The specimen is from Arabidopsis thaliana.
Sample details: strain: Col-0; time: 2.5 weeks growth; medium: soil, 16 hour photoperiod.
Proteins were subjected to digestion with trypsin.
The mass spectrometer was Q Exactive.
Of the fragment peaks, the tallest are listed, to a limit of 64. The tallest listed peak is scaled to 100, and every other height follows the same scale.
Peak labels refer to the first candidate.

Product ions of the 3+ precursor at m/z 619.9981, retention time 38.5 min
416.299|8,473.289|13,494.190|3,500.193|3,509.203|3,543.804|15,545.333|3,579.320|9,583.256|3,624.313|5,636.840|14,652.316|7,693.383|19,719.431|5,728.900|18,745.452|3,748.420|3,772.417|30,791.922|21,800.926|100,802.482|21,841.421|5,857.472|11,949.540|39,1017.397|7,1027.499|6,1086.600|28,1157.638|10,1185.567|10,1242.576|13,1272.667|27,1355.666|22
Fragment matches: 545.333 is y5; 745.452 is y7; 802.482 is y8; 949.540 is y9; 1086.600 is y10; 543.804 is y10++; 1157.638 is y11; 579.320 is y11++; 1272.667 is y12; 636.840 is y12++; 693.383 is y13++; 728.900 is y14++; 772.417 is y15++; 800.926 is y16++; 857.472 is y17++; 791.922 is y16-H2O++
Peptide: GSLGSAIDAHFGSLEGLVK (confidence 99%)
Monoisotopic mass: 1856.9632 Da; Precursor mass error: +5.0 ppm; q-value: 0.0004; Precursor neutral mass: 1856.972 Da